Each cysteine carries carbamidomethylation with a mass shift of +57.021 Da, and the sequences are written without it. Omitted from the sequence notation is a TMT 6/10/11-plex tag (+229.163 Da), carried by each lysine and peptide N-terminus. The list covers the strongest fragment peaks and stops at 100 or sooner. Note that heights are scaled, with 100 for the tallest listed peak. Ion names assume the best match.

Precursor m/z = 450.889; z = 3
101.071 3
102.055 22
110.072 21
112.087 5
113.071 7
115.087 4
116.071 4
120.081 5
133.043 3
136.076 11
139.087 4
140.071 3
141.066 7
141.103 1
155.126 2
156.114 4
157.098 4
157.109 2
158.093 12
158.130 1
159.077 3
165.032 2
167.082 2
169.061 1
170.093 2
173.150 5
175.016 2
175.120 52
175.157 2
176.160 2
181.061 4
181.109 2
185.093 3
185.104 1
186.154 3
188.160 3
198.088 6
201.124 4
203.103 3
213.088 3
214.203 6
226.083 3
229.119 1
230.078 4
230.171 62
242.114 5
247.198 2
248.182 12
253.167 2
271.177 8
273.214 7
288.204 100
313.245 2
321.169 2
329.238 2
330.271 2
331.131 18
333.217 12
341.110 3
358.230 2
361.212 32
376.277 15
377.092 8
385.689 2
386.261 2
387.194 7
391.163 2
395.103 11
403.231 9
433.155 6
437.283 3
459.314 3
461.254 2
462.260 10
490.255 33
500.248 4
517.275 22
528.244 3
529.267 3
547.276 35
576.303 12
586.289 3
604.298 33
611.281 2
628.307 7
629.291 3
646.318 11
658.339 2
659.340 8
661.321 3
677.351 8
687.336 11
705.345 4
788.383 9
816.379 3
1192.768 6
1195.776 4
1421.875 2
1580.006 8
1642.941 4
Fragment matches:
175.12 y1 +R
288.20 y2 +L
403.23 y3 +D
517.28 y4 +N
646.32 y5 +E
361.21 b1 +M
490.26 b2 +E
547.28 b3 +G
604.30 b4 +G
705.35 b5 +T
157.11 y1-H2O
158.09 y1-NH3
271.18 y2-NH3
500.25 y4-NH3
628.31 y5-H2O
629.29 y5-NH3
529.27 b3-H2O
586.29 b4-H2O
687.34 b5-H2O
816.38 b6-H2O
333.22 a1
462.26 a2
576.30 a4
677.35 a5
141.07 GT-H2O internal
159.08 GT internal
201.12 DL-CO internal
229.12 DL internal
230.08 ND internal
102.06 immonium E
112.09 immonium R-NH3
230.17 tag ion
ID: MEGGTENDLR
Probability: 99%
Formula: C51[13C]4H92N15[15N]O21S
Calculated mass: 1349.6448 Da
Matched intensity: 64%
Precursor neutral mass: 1349.645 Da

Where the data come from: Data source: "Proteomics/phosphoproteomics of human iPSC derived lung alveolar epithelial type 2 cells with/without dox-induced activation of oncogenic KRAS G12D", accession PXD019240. The origin of the sample is Homo sapiens. Sample details: strain: iPSC line with NKX2-1 GFP and SFTPC tdTomato reporters; material: iPSC-derived alveolar epithelial type 2 cells; genotype: doxycycline-inducible KRAS G12D in AAVS1; extract: whole proteome; tmt mix: doxycycline vs vehicle. Peptides were generated by digestion with trypsin. For these measurements the instrument was Q Exactive HF-X. Fragment peaks have been charge-reduced to 1+ wherever their charge could be determined.